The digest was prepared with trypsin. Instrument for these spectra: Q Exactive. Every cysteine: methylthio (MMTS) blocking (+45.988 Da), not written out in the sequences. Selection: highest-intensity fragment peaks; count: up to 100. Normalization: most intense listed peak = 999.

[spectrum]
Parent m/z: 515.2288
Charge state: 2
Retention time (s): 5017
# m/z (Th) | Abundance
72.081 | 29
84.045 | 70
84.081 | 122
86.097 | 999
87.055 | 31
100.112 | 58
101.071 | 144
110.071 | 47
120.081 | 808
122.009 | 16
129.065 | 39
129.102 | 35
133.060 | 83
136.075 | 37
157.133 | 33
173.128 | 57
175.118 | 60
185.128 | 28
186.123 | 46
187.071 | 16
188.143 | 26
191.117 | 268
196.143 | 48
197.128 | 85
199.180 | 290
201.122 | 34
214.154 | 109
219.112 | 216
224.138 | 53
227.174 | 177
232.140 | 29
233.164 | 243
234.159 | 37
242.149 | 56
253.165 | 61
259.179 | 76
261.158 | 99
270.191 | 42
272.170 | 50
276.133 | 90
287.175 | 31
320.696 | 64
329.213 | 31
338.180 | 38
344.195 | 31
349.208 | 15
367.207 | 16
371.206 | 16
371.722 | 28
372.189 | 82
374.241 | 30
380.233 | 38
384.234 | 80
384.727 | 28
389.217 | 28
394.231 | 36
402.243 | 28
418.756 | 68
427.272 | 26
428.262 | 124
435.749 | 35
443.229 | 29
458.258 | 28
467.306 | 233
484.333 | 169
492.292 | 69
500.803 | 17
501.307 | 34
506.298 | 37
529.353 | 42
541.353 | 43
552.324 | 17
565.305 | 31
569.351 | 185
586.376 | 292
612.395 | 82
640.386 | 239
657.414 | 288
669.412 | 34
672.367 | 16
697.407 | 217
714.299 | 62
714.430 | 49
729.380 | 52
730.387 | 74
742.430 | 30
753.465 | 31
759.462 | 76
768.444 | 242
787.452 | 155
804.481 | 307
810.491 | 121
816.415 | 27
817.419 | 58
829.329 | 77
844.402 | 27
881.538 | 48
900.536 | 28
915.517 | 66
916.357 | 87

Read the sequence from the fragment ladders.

For the precursor at m/z 515.2288 in charge state 2+, the neutral mass is 1028.443 Da.

Stepping through the y ions from the C-terminus, beginning from water plus a proton (19.018):
y1 175.118: +156.100 = R
y3 402.243: +227.125 = maybe A + R, or L/I + N, or Q + V; order not shown
y4 565.305: +163.062 = Y
y5 714.299: +148.994 = C(+45.99)
y6 829.329: +115.030 = D
y7 916.357: +87.028 = S
Between the last y ion and the whole peptide (MH+): 113.09 = L/I

From these steps alone: LSDCY{227.125}R. L stands for leucine or isoleucine, which have the same mass.

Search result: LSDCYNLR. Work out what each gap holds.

- NL: calculated 227.127, observed 227.125
Whole peptide: calculated 1028.442 Da, measured 1028.443.

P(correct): 0.99
Peaks accounted for:
ion	m/z
immonium L/I	86.097
immonium N	87.055
immonium Y	136.075
a2+	173.128
y1+	175.118
b2+	201.122
y2-H2O+	270.191
y3-H2O+	384.234
y3+	402.243
y4+	565.305
y5+	714.299
y6+	829.329
y7+	916.357